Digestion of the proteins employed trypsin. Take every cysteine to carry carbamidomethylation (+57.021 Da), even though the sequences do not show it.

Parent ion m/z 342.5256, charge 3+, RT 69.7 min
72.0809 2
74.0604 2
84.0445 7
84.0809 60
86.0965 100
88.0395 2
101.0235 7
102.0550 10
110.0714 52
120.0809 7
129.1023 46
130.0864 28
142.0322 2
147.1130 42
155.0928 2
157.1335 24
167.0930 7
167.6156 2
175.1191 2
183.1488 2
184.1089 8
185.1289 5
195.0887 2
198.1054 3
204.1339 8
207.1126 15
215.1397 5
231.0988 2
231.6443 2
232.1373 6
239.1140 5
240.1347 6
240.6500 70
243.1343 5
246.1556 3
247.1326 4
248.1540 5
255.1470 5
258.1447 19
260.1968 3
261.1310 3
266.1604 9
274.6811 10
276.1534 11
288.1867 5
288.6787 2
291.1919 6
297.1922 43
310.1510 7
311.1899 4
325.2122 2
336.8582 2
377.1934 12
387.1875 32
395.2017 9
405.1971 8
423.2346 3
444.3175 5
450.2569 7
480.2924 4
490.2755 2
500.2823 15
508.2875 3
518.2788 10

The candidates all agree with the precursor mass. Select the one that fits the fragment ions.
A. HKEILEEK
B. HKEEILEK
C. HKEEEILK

A: HKEILEEK.

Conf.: secure, 99%
Fragment matches: 86.0965 -> imm L/I, 84.0809 -> imm K-17, 110.0714 -> imm H, 129.1023 -> y(1)-18, 147.1130 -> y(1), 387.1875 -> y(3)-18, 130.0864 -> y(1)-17, 258.1447 -> y(2)-18, 377.1934 -> b(3)-18, 276.1534 -> y(2), 102.0550 -> imm E, 518.2788 -> y(4), 266.1604 -> b(2), 395.2017 -> b(3), 405.1971 -> y(3), 84.0445 -> imm E-18, 248.1540 -> b(2)-18, 215.1397 -> internal-EI-28, 243.1343 -> internal-EI, 311.1899 -> b(5)^2+, 480.2924 -> a(4), 508.2875 -> b(4), 198.1054 -> b(3)^2+, 74.0604 -> y(1)^2+, 490.2755 -> b(4)-18